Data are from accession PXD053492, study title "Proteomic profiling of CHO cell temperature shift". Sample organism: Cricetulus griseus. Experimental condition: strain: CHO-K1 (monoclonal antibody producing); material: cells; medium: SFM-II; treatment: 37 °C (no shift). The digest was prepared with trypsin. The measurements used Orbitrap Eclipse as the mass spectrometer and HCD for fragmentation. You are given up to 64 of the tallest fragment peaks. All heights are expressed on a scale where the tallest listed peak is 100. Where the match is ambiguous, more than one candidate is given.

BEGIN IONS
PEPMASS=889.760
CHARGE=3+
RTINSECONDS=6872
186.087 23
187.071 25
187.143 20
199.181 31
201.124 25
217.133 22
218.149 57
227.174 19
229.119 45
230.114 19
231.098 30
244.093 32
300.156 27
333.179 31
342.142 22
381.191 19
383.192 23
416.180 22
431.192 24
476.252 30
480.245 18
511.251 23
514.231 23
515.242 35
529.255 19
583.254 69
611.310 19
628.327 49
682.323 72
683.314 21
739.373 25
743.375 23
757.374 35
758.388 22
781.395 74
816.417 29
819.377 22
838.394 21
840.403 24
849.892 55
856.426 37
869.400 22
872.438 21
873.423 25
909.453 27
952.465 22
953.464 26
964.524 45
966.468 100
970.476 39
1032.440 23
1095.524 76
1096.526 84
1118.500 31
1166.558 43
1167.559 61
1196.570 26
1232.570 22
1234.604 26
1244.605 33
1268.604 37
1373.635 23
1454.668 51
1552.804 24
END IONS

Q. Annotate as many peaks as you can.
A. 218.149 is y2 +AK, 333.179 is y3 +D, 480.245 is y4 +F, 583.254 is y5 +C, 682.323 is y6 +V, 781.395 is y7 +V, 909.453 is y8 +Q, 966.468 is y9 +G, 1095.524 is y10 +E, 1166.558 is y11 +A, 229.119 is b2 +ID, 300.156 is b3 +A, 529.255 is b5 +TQ, 628.327 is b6 +V, 757.374 is b7 +E, 856.426 is b8 +V, 970.476 is b9 +N, 840.403 is y16-H2O 2+, 1268.604 is y24-H2O 2+, 383.192 is b4-H2O, 511.251 is b5-H2O, 611.310 is b6-NH3, 739.373 is b7-H2O, 952.465 is b9-H2O, 953.464 is b9-NH3, 201.124 is a2, 186.087 is internal GQ, 187.071 is internal DA, 230.114 is internal TQ, 231.098 is internal ET, 416.180 is internal DATQ, 431.192 is internal PFGE, 1096.526 is y10 M+1, 1167.559 is y11 M+1

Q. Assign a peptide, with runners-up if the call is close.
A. {"IDATQVEVNPFGETAEGQVVCFDAK": "99%"}

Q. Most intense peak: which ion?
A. The m/z 966.468 peak is y9, meaning the last 9 residues (GQVVCFDAK), charge 1+.

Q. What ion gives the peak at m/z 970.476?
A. Identity of m/z 970.476: b9 - the first 9 residues (IDATQVEVN), charge 1+.

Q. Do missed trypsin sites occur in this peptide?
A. Count: 0.